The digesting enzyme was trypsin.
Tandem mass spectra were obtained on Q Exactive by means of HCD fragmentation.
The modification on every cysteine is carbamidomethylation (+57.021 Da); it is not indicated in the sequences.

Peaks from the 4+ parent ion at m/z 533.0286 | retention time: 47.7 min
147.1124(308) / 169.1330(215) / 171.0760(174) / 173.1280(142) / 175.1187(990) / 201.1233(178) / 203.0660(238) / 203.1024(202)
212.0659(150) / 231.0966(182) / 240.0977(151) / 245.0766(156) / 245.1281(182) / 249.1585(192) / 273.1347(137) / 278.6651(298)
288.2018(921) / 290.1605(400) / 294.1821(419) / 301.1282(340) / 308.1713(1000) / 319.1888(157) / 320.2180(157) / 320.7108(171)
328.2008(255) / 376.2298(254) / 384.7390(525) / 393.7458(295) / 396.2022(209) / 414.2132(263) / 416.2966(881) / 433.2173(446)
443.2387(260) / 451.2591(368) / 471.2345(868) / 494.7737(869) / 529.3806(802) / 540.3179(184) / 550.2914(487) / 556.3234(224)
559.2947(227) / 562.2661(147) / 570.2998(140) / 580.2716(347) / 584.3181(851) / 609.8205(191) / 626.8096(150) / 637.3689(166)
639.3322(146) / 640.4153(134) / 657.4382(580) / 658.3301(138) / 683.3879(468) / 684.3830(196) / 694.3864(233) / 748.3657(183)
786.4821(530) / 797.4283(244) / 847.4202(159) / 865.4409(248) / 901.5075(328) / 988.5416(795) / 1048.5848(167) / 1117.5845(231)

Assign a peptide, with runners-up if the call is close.
GLHYLVNNTESDEQLKIR
Certainty: 99%

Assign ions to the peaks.
y1 = 175.1187 | internal-SD = 203.0660 | internal-TE-CO = 203.1024 | internal-TE = 231.0966 | internal-DE = 245.0766 | internal-HY-CO = 273.1347 | y2 = 288.2018 | b3-H2O = 290.1605 | internal-HY = 301.1282 | b3 = 308.1713 | y5-NH3++ = 320.7108 | y6-H2O++ = 384.7390 | y6++ = 393.7458 | internal-LHY = 414.2132 | y3 = 416.2966 | a4 = 443.2387 | y7++ = 451.2591 | b4 = 471.2345 | y8++ = 494.7737 | y4 = 529.3806 | y9-H2O++ = 550.2914 | a5 = 556.3234 | y9++ = 559.2947 | b5 = 584.3181 | y10++ = 609.8205 | y5-NH3 = 640.4153 | y5 = 657.4382 | y11-NH3++ = 658.3301 | b6 = 683.3879 | y6 = 786.4821 | b7 = 797.4283 | y7 = 901.5075 | y8 = 988.5416 | y9 = 1117.5845

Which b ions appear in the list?
b3, b4, b5, b6 and b7.